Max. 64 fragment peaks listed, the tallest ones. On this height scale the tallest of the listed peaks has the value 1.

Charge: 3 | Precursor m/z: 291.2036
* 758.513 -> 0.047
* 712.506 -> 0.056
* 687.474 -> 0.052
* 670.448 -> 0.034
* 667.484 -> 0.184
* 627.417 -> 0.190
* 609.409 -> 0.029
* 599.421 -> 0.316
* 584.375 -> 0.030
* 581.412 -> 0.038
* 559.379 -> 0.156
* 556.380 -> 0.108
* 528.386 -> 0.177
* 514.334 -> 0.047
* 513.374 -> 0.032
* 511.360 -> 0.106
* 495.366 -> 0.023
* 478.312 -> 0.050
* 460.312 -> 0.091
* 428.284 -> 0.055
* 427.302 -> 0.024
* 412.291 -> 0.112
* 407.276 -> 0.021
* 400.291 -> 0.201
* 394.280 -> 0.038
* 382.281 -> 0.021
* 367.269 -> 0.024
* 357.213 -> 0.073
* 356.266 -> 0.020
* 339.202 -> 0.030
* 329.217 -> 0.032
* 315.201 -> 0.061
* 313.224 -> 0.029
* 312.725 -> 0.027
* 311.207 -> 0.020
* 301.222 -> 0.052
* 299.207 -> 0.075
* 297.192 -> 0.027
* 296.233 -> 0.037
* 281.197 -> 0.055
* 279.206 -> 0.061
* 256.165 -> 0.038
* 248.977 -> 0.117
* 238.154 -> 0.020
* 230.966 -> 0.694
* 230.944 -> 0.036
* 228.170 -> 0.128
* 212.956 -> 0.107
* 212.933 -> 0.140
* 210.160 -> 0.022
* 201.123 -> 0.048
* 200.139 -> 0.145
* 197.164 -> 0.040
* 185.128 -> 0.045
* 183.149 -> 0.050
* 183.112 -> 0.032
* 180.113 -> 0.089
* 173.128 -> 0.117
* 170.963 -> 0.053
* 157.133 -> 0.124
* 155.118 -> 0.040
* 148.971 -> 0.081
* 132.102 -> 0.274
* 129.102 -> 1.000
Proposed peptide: LAKVKSLL (0.90) / LAKVVKTL (0.10)
More than one peptide fits the precursor and some of the fragments.
Mods: none
Chemical formula: C41H78N10O10
Monoisotopic mass: 870.5902 Da
From protein: DNA (cytosine-5)-methyltransferase 1 (DNMT1, P26358)
Position in protein: 79-86
Peak identities for the leading candidate: 132.102 -> y1 | 460.312 -> y4 | 559.379 -> y5 | 687.474 -> y6 | 758.513 -> y7 | 185.128 -> b2 | 313.224 -> b3 | 412.291 -> b4 | 627.417 -> b6 | 670.448 -> y6-NH3 | 394.280 -> b4-H2O | 609.409 -> b6-H2O | 157.133 -> a2 | 599.421 -> a6

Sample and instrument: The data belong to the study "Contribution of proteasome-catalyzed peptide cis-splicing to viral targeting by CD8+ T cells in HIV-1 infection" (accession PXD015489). Derived from Homo sapiens. The sample: strain: C8166; material: T cell line cells; treatment: uninfected; extract: HLA class I-bound peptides (W6/32 immunoprecipitation). Protease: none. Analysis was carried out on Orbitrap Fusion Lumos.